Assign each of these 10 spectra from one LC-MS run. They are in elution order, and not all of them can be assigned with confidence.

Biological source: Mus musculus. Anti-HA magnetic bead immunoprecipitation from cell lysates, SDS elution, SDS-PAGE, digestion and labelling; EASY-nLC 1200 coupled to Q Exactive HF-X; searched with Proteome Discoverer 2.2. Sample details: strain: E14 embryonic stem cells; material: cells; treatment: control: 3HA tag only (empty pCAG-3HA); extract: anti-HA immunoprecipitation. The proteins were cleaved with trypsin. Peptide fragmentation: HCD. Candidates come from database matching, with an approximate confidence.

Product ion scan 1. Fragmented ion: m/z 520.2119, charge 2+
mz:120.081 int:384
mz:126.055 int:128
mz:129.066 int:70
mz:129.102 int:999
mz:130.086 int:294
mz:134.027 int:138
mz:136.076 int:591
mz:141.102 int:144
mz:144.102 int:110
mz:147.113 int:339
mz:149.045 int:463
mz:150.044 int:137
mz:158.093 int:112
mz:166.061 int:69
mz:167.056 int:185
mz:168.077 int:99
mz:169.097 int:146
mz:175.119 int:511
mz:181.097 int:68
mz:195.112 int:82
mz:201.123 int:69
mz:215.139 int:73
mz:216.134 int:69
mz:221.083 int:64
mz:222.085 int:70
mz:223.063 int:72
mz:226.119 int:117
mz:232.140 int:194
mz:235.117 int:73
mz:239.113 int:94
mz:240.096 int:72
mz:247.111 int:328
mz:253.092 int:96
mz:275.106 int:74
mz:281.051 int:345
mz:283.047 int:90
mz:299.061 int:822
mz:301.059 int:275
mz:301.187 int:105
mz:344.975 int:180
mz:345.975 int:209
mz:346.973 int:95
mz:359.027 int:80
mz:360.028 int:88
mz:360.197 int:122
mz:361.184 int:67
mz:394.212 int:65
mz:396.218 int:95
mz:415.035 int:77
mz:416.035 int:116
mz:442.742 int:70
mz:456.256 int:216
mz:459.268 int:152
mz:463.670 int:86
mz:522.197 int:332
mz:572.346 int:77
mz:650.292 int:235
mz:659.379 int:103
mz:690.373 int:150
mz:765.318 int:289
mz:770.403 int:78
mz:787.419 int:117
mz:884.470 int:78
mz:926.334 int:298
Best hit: IC[+58.0055]DKC[+58.0055]EGR
Confidence: fairly confident
Neutral mass: 1038.409 Da
Annotation: y1-NH3 158.093, y1 175.119, y2 232.140, a2 247.111, y4-NH3++ 253.092, b2 275.106, y3 361.184, y7++ 463.670, y4 522.197, y5 650.292, y6 765.318, y7 926.334

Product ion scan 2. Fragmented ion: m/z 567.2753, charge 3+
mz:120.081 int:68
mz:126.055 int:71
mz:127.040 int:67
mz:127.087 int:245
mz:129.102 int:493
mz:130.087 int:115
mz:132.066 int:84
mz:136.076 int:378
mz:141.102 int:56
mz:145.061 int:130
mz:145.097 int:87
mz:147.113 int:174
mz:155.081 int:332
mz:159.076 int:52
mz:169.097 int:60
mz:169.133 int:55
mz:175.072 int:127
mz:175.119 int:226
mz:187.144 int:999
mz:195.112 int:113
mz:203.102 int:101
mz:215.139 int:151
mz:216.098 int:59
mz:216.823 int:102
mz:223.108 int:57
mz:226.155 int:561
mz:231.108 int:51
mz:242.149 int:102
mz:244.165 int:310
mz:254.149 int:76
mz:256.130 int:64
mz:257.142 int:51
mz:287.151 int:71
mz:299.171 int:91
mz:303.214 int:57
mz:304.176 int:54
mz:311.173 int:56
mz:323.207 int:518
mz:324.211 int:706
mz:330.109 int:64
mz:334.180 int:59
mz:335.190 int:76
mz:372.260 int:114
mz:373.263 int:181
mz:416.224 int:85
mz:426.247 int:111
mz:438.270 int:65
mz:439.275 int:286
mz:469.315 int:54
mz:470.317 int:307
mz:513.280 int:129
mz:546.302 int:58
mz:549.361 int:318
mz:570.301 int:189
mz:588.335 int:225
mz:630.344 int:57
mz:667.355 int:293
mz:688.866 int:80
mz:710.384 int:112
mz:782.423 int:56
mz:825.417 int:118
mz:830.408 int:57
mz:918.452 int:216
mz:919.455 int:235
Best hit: SGSQPAC[+58.0055]LDHVQDRK with an M+1 precursor
Confidence: tentative
Neutral mass: 1698.804 Da (M+1 peak)
Annotation: y1-H2O 129.102, y1-NH3 130.087, b2 145.061, y1 147.113, y2 303.214, y4 546.302, y6 782.423

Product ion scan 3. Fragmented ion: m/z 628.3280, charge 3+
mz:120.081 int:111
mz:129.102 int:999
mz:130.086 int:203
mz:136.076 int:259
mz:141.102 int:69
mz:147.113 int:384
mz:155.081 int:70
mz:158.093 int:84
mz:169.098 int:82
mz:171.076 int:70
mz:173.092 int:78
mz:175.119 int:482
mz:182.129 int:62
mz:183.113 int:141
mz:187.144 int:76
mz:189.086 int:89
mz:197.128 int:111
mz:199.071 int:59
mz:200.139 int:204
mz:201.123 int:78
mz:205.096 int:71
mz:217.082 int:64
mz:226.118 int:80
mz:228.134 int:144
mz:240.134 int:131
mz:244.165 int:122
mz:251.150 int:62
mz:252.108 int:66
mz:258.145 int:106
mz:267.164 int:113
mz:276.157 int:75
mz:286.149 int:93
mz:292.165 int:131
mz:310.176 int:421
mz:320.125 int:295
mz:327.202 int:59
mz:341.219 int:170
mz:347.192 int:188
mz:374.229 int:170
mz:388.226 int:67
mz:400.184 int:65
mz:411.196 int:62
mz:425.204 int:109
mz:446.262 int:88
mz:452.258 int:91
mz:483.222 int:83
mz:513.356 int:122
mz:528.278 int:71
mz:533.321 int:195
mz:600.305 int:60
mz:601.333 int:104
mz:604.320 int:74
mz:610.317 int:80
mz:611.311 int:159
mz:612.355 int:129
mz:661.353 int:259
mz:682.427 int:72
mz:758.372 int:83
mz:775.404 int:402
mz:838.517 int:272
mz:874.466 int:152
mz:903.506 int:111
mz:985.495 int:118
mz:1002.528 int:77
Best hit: no confident match
Neutral mass: 1881.962 Da

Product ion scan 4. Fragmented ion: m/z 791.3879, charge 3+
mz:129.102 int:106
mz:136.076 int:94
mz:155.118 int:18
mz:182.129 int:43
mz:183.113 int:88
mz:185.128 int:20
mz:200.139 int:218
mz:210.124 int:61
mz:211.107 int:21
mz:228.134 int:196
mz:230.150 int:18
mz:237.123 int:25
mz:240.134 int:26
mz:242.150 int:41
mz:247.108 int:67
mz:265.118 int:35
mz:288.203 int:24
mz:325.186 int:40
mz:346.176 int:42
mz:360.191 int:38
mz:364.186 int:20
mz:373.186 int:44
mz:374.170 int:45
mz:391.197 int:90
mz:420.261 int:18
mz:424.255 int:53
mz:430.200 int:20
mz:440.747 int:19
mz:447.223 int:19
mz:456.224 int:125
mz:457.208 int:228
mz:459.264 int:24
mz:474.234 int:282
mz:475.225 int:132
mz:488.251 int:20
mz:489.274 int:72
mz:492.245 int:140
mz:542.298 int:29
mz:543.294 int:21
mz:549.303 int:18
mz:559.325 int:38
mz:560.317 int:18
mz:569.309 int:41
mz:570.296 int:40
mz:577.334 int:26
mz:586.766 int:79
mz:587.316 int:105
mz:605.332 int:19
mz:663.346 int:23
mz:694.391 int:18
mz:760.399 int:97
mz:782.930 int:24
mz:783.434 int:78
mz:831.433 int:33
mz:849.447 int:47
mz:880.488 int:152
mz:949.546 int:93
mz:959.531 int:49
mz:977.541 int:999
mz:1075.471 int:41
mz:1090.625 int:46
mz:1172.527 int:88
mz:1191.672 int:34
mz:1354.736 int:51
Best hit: LAEKEQAEATKPPAEAC[+58.0055]EELR with an M+1 precursor
Confidence: tentative
Neutral mass: 2371.142 Da (M+1 peak)
Annotation: b2 185.128, y2 288.203, b4-H2O 424.255, y10++ 586.766, y9 1075.471, y10 1172.527

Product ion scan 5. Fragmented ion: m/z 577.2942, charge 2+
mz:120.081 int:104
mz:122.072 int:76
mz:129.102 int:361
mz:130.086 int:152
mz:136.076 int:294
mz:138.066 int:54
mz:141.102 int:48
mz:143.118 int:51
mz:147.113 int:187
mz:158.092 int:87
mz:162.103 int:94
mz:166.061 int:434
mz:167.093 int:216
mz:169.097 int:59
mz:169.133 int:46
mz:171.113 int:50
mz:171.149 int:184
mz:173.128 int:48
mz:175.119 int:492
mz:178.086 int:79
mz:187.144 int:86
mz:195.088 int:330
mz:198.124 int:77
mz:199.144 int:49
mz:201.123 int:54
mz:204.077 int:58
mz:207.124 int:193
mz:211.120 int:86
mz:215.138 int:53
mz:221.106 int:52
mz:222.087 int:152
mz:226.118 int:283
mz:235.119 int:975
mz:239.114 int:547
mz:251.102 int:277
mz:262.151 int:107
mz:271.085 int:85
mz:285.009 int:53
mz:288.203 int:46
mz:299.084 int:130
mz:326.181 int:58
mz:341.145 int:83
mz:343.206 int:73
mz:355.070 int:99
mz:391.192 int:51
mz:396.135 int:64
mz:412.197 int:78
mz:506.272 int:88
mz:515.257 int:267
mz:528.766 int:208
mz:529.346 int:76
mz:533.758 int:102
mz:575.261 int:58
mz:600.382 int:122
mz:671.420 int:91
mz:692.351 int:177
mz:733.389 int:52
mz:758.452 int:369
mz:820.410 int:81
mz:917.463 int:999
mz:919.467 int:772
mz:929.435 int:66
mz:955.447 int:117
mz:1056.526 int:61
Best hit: PHC[+58.0055]SAAGAILR
Confidence: fairly confident
Neutral mass: 1152.574 Da
Annotation: y1-NH3 158.092, y1 175.119, a2 207.124, b2 235.119, y2 288.203, b3 396.135, y10++ 528.766, y5 529.346, y6 600.382, y7 671.420, y8 758.452, y9 919.467, y10 1056.526

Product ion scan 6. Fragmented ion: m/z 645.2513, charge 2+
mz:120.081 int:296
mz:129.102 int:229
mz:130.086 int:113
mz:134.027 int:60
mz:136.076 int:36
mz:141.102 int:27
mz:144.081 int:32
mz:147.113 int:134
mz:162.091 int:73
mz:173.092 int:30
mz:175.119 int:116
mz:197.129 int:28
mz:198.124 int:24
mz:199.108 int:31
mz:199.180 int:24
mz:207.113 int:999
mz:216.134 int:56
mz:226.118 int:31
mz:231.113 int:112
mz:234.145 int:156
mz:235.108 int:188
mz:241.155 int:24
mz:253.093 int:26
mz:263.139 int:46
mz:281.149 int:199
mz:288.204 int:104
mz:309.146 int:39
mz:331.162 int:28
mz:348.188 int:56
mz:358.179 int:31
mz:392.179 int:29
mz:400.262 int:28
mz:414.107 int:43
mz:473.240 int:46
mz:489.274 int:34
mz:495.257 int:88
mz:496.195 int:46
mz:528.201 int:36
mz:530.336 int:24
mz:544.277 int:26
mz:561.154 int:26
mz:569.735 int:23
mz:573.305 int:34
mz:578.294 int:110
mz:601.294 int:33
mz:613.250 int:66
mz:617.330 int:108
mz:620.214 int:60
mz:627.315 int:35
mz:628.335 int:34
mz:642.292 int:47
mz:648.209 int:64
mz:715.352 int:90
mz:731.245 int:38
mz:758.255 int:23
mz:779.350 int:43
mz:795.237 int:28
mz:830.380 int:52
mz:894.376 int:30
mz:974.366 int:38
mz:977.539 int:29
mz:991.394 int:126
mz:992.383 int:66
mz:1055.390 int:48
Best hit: SFC[+58.0055]DHM[+15.9949]FNSK
Confidence: fairly confident
Neutral mass: 1288.488 Da
Annotation: Imm-F 120.081, y1-H2O 129.102, y1-NH3 130.086, y1 147.113, a2 207.113, y2-H2O 216.134, y2 234.145, b2 235.108, internal DH 253.093, y3-NH3 331.162, y3 348.188, internal C[+58.0055]DH 414.107, y4 495.257, y8++ 528.201, y5-CH4SO 578.294, precursor-CH4SO++ 613.250, a5 620.214, y5 642.292, b5 648.209, y6-CH4SO 715.352, b6-CH4SO 731.245, y6 779.350, b6 795.237, y7-CH4SO 830.380, y7 894.376, y8-CH4SO 991.394, y8 1055.390

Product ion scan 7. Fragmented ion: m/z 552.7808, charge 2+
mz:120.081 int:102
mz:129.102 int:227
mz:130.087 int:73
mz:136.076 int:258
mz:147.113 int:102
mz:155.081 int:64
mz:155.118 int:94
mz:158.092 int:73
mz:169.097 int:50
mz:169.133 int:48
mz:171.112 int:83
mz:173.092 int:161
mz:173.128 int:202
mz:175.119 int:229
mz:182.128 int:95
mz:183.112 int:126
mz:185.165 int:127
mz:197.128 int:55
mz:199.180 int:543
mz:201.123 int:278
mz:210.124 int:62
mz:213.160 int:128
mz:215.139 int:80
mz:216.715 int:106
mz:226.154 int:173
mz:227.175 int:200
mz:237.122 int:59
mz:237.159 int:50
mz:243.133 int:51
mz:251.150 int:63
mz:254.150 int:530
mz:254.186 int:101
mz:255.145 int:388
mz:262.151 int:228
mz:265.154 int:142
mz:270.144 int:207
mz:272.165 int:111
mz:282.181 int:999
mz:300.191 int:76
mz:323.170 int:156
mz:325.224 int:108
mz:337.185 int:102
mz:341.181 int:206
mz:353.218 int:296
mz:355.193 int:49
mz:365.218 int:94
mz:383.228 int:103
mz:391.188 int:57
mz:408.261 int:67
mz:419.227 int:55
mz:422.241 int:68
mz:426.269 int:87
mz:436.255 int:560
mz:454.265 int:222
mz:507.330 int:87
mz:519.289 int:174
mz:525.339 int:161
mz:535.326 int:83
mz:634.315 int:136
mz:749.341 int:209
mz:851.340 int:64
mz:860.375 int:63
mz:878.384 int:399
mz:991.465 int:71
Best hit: LLEDDKESR
Confidence: confident
Modified residues: none
Bond coverage: 7 of 8
Neutral mass: 1103.547 Da
Annotation: y1-NH3 158.092, y1 175.119, a2 199.180, b2 227.175, y2 262.151, y4 519.289, y5 634.315, y6 749.341, y7-H2O 860.375, y7 878.384, y8 991.465

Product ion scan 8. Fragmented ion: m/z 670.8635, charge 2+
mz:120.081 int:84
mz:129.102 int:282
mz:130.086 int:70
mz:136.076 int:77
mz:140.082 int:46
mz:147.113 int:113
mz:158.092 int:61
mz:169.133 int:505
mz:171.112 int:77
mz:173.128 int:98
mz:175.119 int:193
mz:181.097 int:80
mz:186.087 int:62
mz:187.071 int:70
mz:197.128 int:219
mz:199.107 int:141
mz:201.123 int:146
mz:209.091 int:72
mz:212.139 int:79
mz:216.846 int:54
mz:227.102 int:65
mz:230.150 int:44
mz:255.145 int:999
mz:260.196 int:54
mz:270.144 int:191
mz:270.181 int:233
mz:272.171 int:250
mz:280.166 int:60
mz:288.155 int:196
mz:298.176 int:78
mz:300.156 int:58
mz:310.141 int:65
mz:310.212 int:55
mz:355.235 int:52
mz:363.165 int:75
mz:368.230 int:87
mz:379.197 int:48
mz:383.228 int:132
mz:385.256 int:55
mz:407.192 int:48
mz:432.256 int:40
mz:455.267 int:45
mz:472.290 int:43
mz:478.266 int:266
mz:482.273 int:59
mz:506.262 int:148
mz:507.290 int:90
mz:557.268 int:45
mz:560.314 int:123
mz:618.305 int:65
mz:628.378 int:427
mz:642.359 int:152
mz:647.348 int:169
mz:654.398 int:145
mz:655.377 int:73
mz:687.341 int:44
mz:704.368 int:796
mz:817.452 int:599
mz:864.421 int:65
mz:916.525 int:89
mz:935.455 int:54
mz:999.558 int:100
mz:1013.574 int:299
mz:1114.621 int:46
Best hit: unidentified
Neutral mass: 1339.712 Da

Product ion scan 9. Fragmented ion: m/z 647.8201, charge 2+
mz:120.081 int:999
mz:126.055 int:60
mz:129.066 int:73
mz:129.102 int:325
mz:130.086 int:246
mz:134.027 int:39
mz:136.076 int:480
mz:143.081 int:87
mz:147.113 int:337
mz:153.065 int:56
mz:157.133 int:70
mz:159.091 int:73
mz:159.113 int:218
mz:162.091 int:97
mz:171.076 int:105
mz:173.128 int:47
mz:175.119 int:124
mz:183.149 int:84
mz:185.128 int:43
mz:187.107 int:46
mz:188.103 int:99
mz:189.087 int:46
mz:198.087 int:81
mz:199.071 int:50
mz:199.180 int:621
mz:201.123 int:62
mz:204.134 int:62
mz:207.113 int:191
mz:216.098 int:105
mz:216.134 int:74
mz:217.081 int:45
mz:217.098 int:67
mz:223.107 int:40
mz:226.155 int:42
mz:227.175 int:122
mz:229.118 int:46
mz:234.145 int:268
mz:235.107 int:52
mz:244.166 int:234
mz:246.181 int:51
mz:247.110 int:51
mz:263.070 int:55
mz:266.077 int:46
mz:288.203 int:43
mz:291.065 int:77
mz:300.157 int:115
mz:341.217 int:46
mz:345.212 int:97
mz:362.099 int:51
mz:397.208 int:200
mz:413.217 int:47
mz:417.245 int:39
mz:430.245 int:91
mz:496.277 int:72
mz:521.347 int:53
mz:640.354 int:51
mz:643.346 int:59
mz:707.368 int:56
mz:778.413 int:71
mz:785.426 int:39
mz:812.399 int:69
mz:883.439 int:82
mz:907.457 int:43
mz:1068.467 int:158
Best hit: LIC[+58.0055]EATNFTPK
Confidence: fairly confident
Neutral mass: 1293.626 Da
Annotation: Imm-F 120.081, y1-H2O 129.102, y1-NH3 130.086, y1 147.113, a2 199.180, y2-H2O 226.155, b2 227.175, y2 244.166, y3 345.212, internal C[+58.0055]EA 362.099, y6 707.368, y7 778.413, y8 907.457, y9 1068.467

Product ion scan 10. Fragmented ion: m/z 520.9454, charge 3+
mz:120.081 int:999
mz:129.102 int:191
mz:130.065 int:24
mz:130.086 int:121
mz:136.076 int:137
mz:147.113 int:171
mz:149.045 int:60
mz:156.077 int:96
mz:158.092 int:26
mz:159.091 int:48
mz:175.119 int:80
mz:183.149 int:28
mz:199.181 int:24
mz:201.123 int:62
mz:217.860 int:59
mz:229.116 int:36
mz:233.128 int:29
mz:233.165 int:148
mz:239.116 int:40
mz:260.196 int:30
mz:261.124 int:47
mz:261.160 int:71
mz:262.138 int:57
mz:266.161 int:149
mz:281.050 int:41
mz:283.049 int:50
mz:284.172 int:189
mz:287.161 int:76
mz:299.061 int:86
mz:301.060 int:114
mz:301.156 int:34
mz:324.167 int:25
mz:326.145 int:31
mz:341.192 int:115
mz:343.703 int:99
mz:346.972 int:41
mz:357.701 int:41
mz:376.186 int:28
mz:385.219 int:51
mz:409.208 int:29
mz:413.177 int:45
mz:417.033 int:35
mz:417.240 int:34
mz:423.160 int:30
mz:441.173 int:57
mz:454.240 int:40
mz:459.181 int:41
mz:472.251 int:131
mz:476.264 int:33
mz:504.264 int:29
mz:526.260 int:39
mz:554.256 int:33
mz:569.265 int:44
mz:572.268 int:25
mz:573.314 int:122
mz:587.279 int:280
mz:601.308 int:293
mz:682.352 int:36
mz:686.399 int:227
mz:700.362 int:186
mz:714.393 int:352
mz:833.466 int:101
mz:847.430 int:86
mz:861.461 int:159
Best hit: PSRPYLFLDSTHK
Confidence: confident
Modified residues: none
Bond coverage: 9 of 12
Neutral mass: 1559.814 Da
Annotation: Imm-F 120.081, y1-H2O 129.102, y1-NH3 130.086, Imm-Y 136.076, y1 147.113, internal LD-CO 201.123, internal LD 229.116, internal PY-CO 233.128, internal LF-CO 233.165, internal TH 239.116, internal PY 261.124, internal LF 261.160, y2-H2O 266.161, y2 284.172, b5++ 301.156, b3-NH3 324.167, internal STH 326.145, b3 341.192, b6++ 357.701, internal FLD 376.186, y3 385.219, internal DSTH 441.173, y4-H2O 454.240, y4 472.251, y5-H2O 569.265, a5 573.314, y5 587.279, b5 601.308, y6-H2O 682.352, a6 686.399, y6 700.362, b6 714.393, a7 833.466, y7 847.430, b7 861.461